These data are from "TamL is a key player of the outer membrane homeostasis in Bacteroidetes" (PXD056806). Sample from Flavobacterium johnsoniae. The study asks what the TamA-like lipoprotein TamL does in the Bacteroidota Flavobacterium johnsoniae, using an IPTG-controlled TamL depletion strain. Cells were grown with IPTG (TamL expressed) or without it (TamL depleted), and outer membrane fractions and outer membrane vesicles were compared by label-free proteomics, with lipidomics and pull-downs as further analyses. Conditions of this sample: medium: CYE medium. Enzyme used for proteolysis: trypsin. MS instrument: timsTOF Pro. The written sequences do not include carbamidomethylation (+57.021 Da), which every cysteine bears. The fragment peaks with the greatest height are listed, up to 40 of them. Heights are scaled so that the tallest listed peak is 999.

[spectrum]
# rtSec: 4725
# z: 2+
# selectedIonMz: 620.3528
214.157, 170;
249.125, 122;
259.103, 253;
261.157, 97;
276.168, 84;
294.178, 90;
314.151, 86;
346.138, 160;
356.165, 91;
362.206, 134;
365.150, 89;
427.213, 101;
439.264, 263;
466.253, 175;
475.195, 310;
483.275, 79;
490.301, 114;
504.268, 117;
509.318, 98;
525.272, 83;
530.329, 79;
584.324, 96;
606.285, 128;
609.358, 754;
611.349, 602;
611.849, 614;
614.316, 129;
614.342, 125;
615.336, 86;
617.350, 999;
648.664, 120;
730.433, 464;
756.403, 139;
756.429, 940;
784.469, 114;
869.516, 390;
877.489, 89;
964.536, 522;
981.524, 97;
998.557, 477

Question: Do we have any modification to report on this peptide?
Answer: No modification to report.

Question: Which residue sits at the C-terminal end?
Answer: The residue is lysine (K).

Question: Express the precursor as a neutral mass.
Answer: The value is 1238.691 Da, the product of (m/z − 1.00728) and 2.

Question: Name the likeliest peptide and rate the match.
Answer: QIEIFTTLFK
Confidence: high

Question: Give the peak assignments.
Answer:
| m/z | ion |
|---|---|
| 214.157 | a2 |
| 249.125 | internal-FT |
| 294.178 | y2 |
| 362.206 | internal-IFT |
| 490.301 | y4-H2O |
| 609.358 | y5 |
| 611.349 | parent-H2O²⁺ |
| 611.849 | parent-NH3²⁺ |
| 614.316 | b5-NH3 |
| 756.429 | y6 |
| 869.516 | y7 |
| 981.524 | y8-NH3 |
| 998.557 | y8 |
Apparently also in the isolation window: EFSFLLDLEK (2+, m/z 620.83): y4 504.268, y5 617.350, y6 730.433, y8 964.536